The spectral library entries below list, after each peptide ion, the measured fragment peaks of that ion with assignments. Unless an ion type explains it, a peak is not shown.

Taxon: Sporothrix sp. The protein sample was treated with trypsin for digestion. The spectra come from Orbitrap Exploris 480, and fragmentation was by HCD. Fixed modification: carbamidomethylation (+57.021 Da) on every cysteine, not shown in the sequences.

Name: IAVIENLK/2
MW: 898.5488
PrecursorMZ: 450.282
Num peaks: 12
129.10 100 y1-H2O
130.09 43 y1-NH3
147.11 51 y1
157.13 45 a2
185.13 45 b2
243.14 15 y4-H2O^2
299.69 83 y5-H2O^2
503.29 20 y4
616.37 29 y5
623.34 13 b6-NH3
715.44 33 y6
786.48 28 y7
Estimated confidence: 99%

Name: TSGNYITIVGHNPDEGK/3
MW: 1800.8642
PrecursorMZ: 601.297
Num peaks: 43
127.05 7 internal SG-H2O
129.10 21 y1-H2O
130.09 10 y1-NH3
136.08 49 Imm-Y
145.06 14 internal SG
147.11 10 y1
161.09 100 a2
171.08 21 b2-H2O
172.07 21 internal GN
186.12 5 y2-H2O
187.14 25 internal IT-CO
189.09 51 b2
204.13 34 y2
215.14 21 internal IT
228.10 21 b3-H2O
250.12 12 internal NY-CO
252.11 5 internal HN
259.10 20 internal SGN
278.11 9 internal NY
309.13 13 internal GHN
315.17 16 y3-H2O
333.18 20 y3
335.14 30 internal GNY
398.69 8 y7^2
408.20 15 internal VGHN
422.17 12 internal SGNY
427.19 14 y8^2
448.21 6 y4
476.73 21 y9^2
527.24 5 y5-H2O
533.27 10 y10^2
545.26 55 y5
583.79 31 y11^2
640.34 16 y12^2
659.30 36 y6
721.87 6 y13^2
796.36 21 y7
807.40 11 y15^2
853.38 71 y8
952.45 59 y9
1065.53 24 y10
1166.58 53 y11
1279.68 10 y12
Estimated confidence: 99%

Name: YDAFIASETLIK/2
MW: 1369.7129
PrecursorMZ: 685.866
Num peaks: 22
120.08 79 Imm-F
129.10 33 y1-H2O
130.09 13 y1-NH3
136.08 100 Imm-Y
147.11 26 y1
159.08 9 internal AS
191.12 12 internal AF-CO
197.13 8 internal TL-H2O
215.14 14 internal TL
219.11 11 internal AF
251.10 26 a2
260.20 11 y2
279.10 84 b2
334.14 10 internal DAF
350.14 63 b3
474.33 9 y4
690.41 18 y6
761.44 59 y7
874.53 38 y8
1021.60 15 y9
1092.63 14 y10
1207.67 8 y11
Estimated confidence: 99%